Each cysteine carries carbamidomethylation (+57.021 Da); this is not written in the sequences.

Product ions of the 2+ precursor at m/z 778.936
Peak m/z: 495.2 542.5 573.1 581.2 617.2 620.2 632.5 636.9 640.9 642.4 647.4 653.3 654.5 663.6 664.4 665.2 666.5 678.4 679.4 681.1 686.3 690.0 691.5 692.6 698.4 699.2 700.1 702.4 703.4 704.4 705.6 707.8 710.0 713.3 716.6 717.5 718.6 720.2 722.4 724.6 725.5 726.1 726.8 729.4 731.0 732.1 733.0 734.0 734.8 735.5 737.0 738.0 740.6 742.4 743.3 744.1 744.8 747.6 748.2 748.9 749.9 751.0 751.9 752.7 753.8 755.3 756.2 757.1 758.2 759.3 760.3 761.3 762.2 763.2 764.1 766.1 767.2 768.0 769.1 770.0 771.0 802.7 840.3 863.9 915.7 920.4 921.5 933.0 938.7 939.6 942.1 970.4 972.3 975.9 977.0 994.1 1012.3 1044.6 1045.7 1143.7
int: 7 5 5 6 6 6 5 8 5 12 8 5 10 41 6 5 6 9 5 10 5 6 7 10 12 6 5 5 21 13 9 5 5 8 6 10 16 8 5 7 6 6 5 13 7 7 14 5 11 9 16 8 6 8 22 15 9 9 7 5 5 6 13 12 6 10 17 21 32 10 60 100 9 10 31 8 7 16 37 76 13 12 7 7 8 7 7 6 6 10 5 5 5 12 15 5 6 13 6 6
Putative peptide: VGQEVEIVGIKETR - 99%
Calculated mass: 1555.8570 Da | Matched intensity: 16% | Bond coverage: 7 of 13 | From protein: Elongation factor Tu (tuf, P50062) | Observed mass: 1555.857 Da
Identified fragments: {"495.2": "b5-18", "636.9": "y11^2", "642.4": "b6", "703.4": "y6", "729.4": "y13^2", "755.3": "b7", "770.0": "precursor-18^2", "802.7": "y7", "915.7": "y8", "1044.6": "y9", "1045.7": "y9+i", "1143.7": "y10"}

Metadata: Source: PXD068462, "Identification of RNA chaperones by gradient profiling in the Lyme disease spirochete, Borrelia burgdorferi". The sample was obtained from Borreliella burgdorferi. Gradient profiling of Borrelia burgdorferi lysate on a glycerol gradient to find RNA-binding proteins that co-sediment with small RNAs and nascent mRNAs. Proteins in each gradient fraction of one lysate were identified by label-free LC-MS/MS; candidate proteins were then tested for RNA chaperone activity in vitro. Sample details: run type: fraction series; strain: B31-5A4; material: cell lysate; medium: BSK-II medium; extract: glycerol gradient 10-40% fraction; fraction: fraction 7. Proteins were subjected to digestion with trypsin. MS2 spectra: CID, acquired on LTQ Orbitrap Velos. Fragments were measured at unit resolution, so match them within 0.5 m/z.